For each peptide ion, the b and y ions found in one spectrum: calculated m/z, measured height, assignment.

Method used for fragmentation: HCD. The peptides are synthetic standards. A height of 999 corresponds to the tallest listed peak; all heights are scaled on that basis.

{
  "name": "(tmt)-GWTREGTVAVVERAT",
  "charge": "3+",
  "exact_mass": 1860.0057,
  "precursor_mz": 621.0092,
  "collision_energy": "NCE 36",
  "m_z": [1131.600,1002.558,844.489,757.912,745.420,693.391,674.383,644.354,643.856,594.322,575.315,574.319,566.304,558.804,509.269,476.246,473.271,458.746,430.235,365.714,347.204,287.192,191.103,120.066],
  "I": [120,160,240,480,569,519,300,779,999,839,410,150,90,250,70,170,130,40,120,260,300,60,90,120],
  "annotation": ["y11","y10","y8","b12^2","y7","b11^2","y6","y12^2","b10^2","b9^2","y5","b3","y11^2","b8^2","b7^2","y4","b2","b6^2","b5^2","b4^2","y3","b1","y2","y1"]
}

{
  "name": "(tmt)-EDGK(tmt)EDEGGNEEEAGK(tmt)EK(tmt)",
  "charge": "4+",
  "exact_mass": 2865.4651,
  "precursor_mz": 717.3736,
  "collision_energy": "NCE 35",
  "m_z": [1132.589,990.635,989.984,974.445,938.926,925.463,919.598,874.405,867.949,836.760,831.073,809.883,803.428,798.418,788.059,779.411,745.362,689.385,688.341,659.830,631.319,624.864,617.311,566.798,560.342,509.284,505.318,495.821,474.240,460.302,444.763,431.792,376.276,359.213],
  "I": [60,90,30,80,220,90,120,230,420,160,130,160,230,629,80,40,190,100,60,50,200,190,90,999,190,100,160,400,599,170,50,50,280,130],
  "annotation": ["b6","y5","y14^2","b14^2","b13^2","y13^2","y4","b12^2","y12^2","y17^3","b17^3","b11^2","y11^2","y16^3","b16^3","y15^3","b10^2","y8^2","b9^2","b8^2","b7^2","y7^2","y13^3","b6^2","y6^2","b5^2","y2","y5^2","b2","y4^2","b4^2","y3^2","y1","b1"]
}

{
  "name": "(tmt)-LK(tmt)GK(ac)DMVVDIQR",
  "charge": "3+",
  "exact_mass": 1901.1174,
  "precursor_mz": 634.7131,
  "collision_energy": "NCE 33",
  "m_z": [975.493,864.510,860.466,800.481,780.443,743.939,729.425,686.425,636.891,630.357,587.357,531.289,521.837,464.323,416.262,379.270,350.760,343.254,303.178,175.119],
  "I": [40,70,160,70,90,869,50,120,360,100,300,60,999,170,899,30,100,80,40,360],
  "annotation": ["y8","b11^2","y7","b10^2","y11^2","b9^2","y6","b8^2","b7^2","y5","b6^2","y4","b5^2","b4^2","y3","b3^2","b2^2","b1","y2","y1"]
}

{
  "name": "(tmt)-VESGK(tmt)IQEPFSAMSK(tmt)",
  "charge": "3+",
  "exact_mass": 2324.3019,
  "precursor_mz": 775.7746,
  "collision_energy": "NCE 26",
  "m_z": [1329.778,1253.640,1125.581,999.043,996.539,975.524,934.521,932.008,899.486,891.005,866.488,830.969,787.453,752.417,713.919,665.385,600.871,594.348,545.313,536.842,498.773,480.300,463.308,458.281,376.276,329.239],
  "I": [60,40,70,180,390,70,120,80,30,50,150,100,120,160,70,999,230,110,20,90,80,60,110,80,140,90],
  "annotation": ["b8","y9","y8","y14^2","y7","b14^2","y13^2","b13^2","y6","y12^2","b12^2","b11^2","b10^2","y5","b9^2","y4","b7^2","y3","b3","b6^2","y7^2","b5^2","y2","b2","y1","b1"]
}

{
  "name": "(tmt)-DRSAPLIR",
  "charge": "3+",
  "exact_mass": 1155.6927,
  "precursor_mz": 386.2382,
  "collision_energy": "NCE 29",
  "m_z": [869.504,656.409,569.377,501.298,498.340,491.798,435.256,406.759,401.287,378.714,345.197,330.187,294.669,288.203,285.192,251.153,249.674,175.119],
  "I": [80,120,120,300,649,380,999,380,180,150,210,240,160,100,10,430,430,659],
  "annotation": ["b6","y6","y5","b2","y4","b7^2","b6^2","y7^2","y3","b5^2","b1","b4^2","b3^2","y2","y5^2","b2^2","y4^2","y1"]
}

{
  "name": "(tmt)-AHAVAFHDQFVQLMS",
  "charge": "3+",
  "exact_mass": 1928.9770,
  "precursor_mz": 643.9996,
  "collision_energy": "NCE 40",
  "m_z": [1078.563,963.536,826.477,790.912,726.883,679.409,677.349,608.372,603.815,539.785,509.303,482.272,438.266,413.742,340.208,304.690,301.207,255.155,237.090,219.637,106.050],
  "I": [40,20,210,50,100,230,480,190,999,709,140,130,110,20,100,50,90,30,90,30,30],
  "annotation": ["b8","b7","b6","b12^2","b11^2","b5","b10^2","b4","b9^2","b8^2","b3","b7^2","b2","b6^2","b5^2","b4^2","b1","b3^2","y2","b2^2","y1"]
}